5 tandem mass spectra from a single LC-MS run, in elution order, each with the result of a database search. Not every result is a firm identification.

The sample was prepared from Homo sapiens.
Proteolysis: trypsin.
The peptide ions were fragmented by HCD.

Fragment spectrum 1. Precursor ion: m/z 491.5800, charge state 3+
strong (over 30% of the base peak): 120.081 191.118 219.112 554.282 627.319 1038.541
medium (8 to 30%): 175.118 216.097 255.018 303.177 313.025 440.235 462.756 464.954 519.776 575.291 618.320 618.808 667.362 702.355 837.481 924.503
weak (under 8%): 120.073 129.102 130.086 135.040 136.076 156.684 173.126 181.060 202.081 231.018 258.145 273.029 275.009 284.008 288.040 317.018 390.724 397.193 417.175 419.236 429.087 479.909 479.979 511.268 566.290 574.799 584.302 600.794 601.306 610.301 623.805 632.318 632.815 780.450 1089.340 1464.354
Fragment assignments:
ion	m/z
y1 +R	175.118
y2 +Q	303.177
y3 +H	440.235
y4 +N	554.282
y5 +I	667.362
y6 +L	780.450
y6++	390.724
y7 +G	837.481
y7++	419.236
y8 +S	924.503
y8++	462.756
y9 +N	1038.541
y9++	519.776
y11++ +SQ	627.319
b2 +AF	219.112
y9-NH3++	511.268
y10-H2O++	574.799
y10-NH3++	575.291
y11-H2O++	618.320
y11-NH3++	618.808
b4-NH3	417.175
a2	191.118
internal-NS	202.081
internal-SQ	216.097
internal-SGL	258.145
imm(F)	120.081
Candidate: AFSQNSGLINHQR via the M+1 peak
Estimated confidence: 50%
Other possibilities: AFSQ[Deamidated]NSGLINHQR (40%)
Either deamidation, or the instrument picked a heavier isotope.
From protein: Zinc finger protein 24 (ZNF24, P17028)
Protein positions: 315-327
Precursor neutral mass: 1471.718 Da (M+1 peak)

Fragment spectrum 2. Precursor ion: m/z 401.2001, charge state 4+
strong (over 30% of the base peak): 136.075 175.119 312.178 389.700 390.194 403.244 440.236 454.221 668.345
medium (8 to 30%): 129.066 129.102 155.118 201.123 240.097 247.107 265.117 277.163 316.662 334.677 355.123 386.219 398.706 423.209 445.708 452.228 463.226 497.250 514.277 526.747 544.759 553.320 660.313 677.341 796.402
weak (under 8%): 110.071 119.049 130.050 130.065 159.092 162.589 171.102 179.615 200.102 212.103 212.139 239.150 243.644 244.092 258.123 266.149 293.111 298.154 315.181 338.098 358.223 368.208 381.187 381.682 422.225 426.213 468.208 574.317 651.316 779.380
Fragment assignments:
ion	m/z
y1 +R	175.119
y2 +H	312.178
y3 +Q	440.236
y4 +L	553.320
y4++	277.163
y5 +D	668.345
y5++	334.677
y6 +Q	796.402
y6++	398.706
y7++ +E	463.226
y8++ +Y	544.759
b2 +KW	315.181
b3 +A	386.219
b4 +Q	514.277
b5 +Y	677.341
y3-H2O	422.225
y3-NH3	423.209
y5-NH3	651.316
y6-NH3	779.380
y6-H2O++	389.700
y6-NH3++	390.194
y7-H2O++	454.221
b2-NH3	298.154
b3-H2O	368.208
b4-NH3	497.250
b5-NH3	660.313
a3	358.223
internal-AQ	200.102
internal-QD	244.092
internal-WA	258.123
internal-YE-CO	265.117
internal-YE	293.111
imm(H)	110.071
imm(Y)	136.075
imm(W)	159.092
Candidate: KWAQYEQDLQHR
Estimated confidence: 99%
Other possibilities: -
Modifications: none
Share of listed intensity explained: 71%
From protein: Protein phosphatase 1 regulatory inhibitor subunit 16B (PPP1R16B, Q96T49)
Protein positions: 36-47
Precursor neutral mass: 1600.771 Da

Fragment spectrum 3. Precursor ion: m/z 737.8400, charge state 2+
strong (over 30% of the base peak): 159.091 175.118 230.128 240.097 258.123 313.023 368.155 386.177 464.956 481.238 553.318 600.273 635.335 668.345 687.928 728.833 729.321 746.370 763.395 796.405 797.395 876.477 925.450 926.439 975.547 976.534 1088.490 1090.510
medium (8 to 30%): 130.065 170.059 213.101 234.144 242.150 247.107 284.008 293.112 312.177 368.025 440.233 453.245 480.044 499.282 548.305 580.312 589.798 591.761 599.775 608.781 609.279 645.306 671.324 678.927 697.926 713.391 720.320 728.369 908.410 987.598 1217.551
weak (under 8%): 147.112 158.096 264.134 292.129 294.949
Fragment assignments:
ion	m/z
y1 +R	175.118
y2 +H	312.177
y3 +Q	440.233
y4 +L	553.318
y5 +D	668.345
y6 +Q	796.405
y7 +E	925.450
y9 +Q[Deamidated]Y	1217.551
y9++	609.279
b2 +WA	258.123
y9-H2O++	600.273
a2	230.128
p-H2O++	728.833
p-NH3++	729.321
imm(W)	159.091
Candidate: WAQ[Deamidated]YEQDLQHR
Estimated confidence: 90%
Other possibilities: WAQYEQ[Deamidated]DLQHR (5%)
The doubt is over which residue is modified.
Modifications: deamidation on Q3
Share of listed intensity explained: 31%
From protein: Protein phosphatase 1 regulatory inhibitor subunit 16B (PPP1R16B, Q96T49)
Protein positions: 37-47
Precursor neutral mass: 1473.665 Da

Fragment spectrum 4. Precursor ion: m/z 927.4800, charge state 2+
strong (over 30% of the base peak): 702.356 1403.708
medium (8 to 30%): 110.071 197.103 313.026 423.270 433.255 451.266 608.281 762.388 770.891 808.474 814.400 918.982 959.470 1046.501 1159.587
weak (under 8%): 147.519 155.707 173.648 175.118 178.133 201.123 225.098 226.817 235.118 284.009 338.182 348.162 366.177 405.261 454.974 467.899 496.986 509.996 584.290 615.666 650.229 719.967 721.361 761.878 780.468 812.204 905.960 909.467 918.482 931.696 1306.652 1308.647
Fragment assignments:
ion	m/z
y1 +R	175.118
y6	608.281
y7 +L	721.361
y9 +TH	959.470
y10 +S	1046.501
y11 +L	1159.587
y12 +F	1306.652
y13 +P	1403.708
y13++	702.356
y14++ +H	770.891
y15++ +S	814.400
b4	451.266
b7 +PFL	808.474
y14-H2O++	761.878
b4-H2O	433.255
a4	423.270
p-H2O++	918.482
internal-SH-CO	197.103
internal-LS	201.123
internal-SH	225.098
internal-HP	235.118
internal-LSH	338.182
imm(H)	110.071
Candidate: LLSHPFLSTHLGSSMAR
Estimated confidence: 90%
Other possibilities: -
Modifications: none
Share of listed intensity explained: 77%
From protein: Protein phosphatase 1 regulatory inhibitor subunit 16B (PPP1R16B, Q96T49)
Protein positions: 492-508
Precursor neutral mass: 1852.945 Da

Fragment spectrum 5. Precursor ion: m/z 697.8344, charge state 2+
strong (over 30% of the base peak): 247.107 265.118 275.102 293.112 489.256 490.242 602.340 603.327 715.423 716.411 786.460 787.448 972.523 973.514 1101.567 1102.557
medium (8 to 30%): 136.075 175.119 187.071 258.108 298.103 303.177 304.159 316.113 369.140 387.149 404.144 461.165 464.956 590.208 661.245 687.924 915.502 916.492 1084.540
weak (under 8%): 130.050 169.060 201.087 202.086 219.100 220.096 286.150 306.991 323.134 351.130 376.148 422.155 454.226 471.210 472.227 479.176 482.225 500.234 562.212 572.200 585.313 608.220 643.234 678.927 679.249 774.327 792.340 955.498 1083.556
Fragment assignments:
ion	m/z
y1 +R	175.119
y2 +Q	303.177
y3 +W	489.256
y4 +L	602.340
y5 +I	715.423
y6 +A	786.460
y7 +E	915.502
y8 +G	972.523
y9 +E	1101.567
b2 +EY	293.112
b3 +E	422.155
b4 +G	479.176
b5 +E	608.220
b6 +A	679.249
b7 +I	792.340
y2-NH3	286.150
y3-NH3	472.227
y4-NH3	585.313
y8-NH3	955.498
y9-H2O	1083.556
y9-NH3	1084.540
b2-H2O	275.102
b3-H2O	404.144
b4-H2O	461.165
b5-H2O	590.208
b6-H2O	661.245
b7-H2O	774.327
a2	265.118
internal-EG-H2O	169.060
internal-EG	187.071
internal-EA	201.087
internal-GEA	258.108
internal-EGE-H2O	298.103
internal-EGE	316.113
internal-EGEA	387.149
imm(Y)	136.075
Candidate: EYEGEAILWQR via the M+1 peak
Estimated confidence: 90%
Other possibilities: -
Modifications: none
Share of listed intensity explained: 57%
From protein: Protein phosphatase 1 regulatory inhibitor subunit 16B (PPP1R16B, Q96T49)
Protein positions: 361-371
Precursor neutral mass: 1393.654 Da (M+1 peak)